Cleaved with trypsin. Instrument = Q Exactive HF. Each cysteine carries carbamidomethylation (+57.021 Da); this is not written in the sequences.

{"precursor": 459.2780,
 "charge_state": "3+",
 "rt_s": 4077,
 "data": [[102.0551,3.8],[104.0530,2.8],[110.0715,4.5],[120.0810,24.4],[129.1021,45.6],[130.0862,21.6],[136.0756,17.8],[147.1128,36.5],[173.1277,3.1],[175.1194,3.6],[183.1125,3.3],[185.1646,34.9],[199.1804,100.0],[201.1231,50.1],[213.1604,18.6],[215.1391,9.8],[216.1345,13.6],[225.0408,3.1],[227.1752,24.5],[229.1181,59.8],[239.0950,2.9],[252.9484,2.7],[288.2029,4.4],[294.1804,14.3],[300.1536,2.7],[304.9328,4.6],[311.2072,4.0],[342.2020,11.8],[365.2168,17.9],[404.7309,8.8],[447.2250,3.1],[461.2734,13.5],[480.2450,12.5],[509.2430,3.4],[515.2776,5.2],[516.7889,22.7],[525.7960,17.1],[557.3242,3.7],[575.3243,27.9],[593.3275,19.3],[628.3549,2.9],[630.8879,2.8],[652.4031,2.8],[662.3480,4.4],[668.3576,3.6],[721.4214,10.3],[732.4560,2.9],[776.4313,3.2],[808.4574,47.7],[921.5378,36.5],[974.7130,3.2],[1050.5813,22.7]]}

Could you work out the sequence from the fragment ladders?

Precursor m/z 459.2780, charge 3+, neutral mass 1374.812 Da.

Beginning at water plus a proton (19.018), read the y ions from the C-terminus:
y1 147.1128: +128.0950 = K
y2 294.1804: +147.0676 = F
y3 365.2168: +71.0364 = A
y4 480.2450: +115.0282 = D
y5 593.3275: +113.0825 = L/I
y6 721.4214: +128.0939 = K
y7 808.4574: +87.0360 = S
y8 921.5378: +113.0804 = L/I
y9 1050.5813: +129.0435 = E
Last y ion to whole peptide (MH+): 325.24 = unidentified residues

The steps fix [gap 325.24]ELSKLDAFK, where a mass stands for residues that they leave open. L stands for leucine or isoleucine, which have the same mass.

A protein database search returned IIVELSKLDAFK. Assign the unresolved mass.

325.24 = IIV (calculated 325.237)
Total: 1374.812 Da calculated, 1374.812 Da from the precursor.

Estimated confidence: firm
Peaks accounted for:
102.0551 → imm E
120.0810 → imm F
129.1021 → y1-H2O
130.0862 → y1-NH3
147.1128 → y1
173.1277 → int LS-CO
183.1125 → y3++
185.1646 → int IV-CO
199.1804 → a2
201.1231 → int LS
213.1604 → int IV
216.1345 → int SK
227.1752 → b2
229.1181 → int VE
294.1804 → y2
300.1536 → int LDA
342.2020 → int IVE
365.2168 → y3
404.7309 → y7++
447.2250 → int LDAF
461.2734 → y8++
480.2450 → y4
516.7889 → y9-H2O++
525.7960 → y9++
575.3243 → y10++
593.3275 → y5
721.4214 → y6
808.4574 → y7
921.5378 → y8
1050.5813 → y9